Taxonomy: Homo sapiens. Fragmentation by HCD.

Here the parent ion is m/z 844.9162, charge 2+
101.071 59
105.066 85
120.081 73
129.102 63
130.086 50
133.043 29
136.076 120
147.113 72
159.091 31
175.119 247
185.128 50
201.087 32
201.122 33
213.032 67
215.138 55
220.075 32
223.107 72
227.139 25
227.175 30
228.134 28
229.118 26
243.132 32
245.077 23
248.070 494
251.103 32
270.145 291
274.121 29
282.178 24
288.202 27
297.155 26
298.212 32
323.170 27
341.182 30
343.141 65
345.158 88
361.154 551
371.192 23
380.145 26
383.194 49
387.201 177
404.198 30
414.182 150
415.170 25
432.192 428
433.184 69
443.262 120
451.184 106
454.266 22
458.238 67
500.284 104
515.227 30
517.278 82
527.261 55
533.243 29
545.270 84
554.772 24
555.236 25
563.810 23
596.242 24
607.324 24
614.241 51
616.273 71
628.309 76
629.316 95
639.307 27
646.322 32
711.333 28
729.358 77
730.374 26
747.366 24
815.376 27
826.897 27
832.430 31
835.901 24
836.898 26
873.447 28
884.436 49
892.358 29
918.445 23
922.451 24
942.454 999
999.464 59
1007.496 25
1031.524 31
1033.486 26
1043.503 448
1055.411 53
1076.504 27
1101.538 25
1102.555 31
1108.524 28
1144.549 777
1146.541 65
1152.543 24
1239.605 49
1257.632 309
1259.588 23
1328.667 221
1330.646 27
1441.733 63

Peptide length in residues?
Peptide length = 15 residues.

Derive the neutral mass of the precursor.
With 1.00728 as the proton mass, (m/z − 1.00728) × 2 = 1687.818 Da.

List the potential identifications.
SC(cam)LALTTPSEELPDR
Estimated confidence: 99%

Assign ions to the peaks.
{"y1": 175.119, "y3": 387.201, "y4": 500.284, "y8": 942.454, "y9": 1043.503, "y10": 1144.549, "y11": 1257.632, "y12": 1328.667, "b2": 248.070, "b3": 361.154, "b4": 432.192, "b5": 545.270, "b6": 646.322, "b7": 747.366, "b3-H2O": 343.141, "b4-H2O": 414.182, "b5-H2O": 527.261, "b6-H2O": 628.309, "b7-H2O": 729.358, "a2": 220.075, "a4": 404.198, "a5": 517.278, "p-H2O^2": 835.901, "int LA": 185.128, "int LT": 215.138, "int EL": 243.132, "int C(cam)L": 274.121, "int LAL": 298.212, "int C(cam)LA": 345.158, "imm(C(cam))": 133.043}